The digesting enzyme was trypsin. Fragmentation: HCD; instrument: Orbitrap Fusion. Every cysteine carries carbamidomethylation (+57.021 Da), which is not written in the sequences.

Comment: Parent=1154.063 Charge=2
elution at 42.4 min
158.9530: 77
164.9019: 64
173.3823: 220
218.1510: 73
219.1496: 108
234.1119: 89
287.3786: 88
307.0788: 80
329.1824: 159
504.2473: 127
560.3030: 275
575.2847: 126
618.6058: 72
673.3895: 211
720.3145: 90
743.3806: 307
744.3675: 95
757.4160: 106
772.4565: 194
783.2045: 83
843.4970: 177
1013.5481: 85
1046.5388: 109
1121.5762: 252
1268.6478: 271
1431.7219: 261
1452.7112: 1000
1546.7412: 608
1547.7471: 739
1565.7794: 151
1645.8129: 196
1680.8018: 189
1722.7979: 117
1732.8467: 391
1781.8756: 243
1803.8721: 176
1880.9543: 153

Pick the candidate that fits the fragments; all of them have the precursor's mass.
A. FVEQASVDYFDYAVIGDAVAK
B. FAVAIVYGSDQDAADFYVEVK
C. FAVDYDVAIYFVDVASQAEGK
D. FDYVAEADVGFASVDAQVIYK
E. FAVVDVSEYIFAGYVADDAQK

Selected: A, FVEQASVDYFDYAVIGDAVAK. Matched b and y ions: 14 for A, 0 for B, 0 for C, 0 for D and 0 for E.

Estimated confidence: 0.99
Assignments: 218.15 y2, 219.15 a2, 504.25 b4, 560.30 y6, 575.28 b5, 673.39 y7, 743.38 b7-H2O, 744.37 b7-NH3, 772.46 y8, 843.50 y9, 1121.58 y11, 1268.65 y12, 1431.72 y13, 1546.74 y14, 1547.75 y14 M+1, 1645.81 y15, 1732.85 y16, 1803.87 y17
Probable second peptide in the scan: SQIVVTDIPFQTSFEQIAER/2 at m/z 1154.59, with 329.18 b3, 1452.71 y12, 1781.88 y15, 1880.95 y16